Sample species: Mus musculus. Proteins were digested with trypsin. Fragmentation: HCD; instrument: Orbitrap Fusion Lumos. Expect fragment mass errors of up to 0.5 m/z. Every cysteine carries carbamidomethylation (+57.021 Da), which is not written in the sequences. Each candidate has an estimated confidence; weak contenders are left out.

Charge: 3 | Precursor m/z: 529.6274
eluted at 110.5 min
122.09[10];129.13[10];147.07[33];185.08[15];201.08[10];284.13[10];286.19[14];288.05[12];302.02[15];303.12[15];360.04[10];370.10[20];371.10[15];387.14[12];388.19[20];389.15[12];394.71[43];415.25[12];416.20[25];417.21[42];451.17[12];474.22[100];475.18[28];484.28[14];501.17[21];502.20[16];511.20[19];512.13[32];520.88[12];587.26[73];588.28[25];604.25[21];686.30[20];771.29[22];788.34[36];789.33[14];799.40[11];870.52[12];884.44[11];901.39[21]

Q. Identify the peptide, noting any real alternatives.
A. M(+15.99)LTGNAIALVLGGGGAR
Confidence: 0.99
Other contenders: none

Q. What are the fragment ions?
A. 303.12 = y3, 360.04 = y4, 394.71 = b8(2+), 417.21 = y5, 451.17 = b9(2+), 474.22 = y6, 475.18 = y6 iso1, 587.26 = y7, 588.28 = y7 iso1, 604.25 = b6, 686.30 = y8, 788.34 = b8, 789.33 = b8 iso1, 799.40 = y9, 870.52 = y10, 884.44 = b9-NH3, 901.39 = b9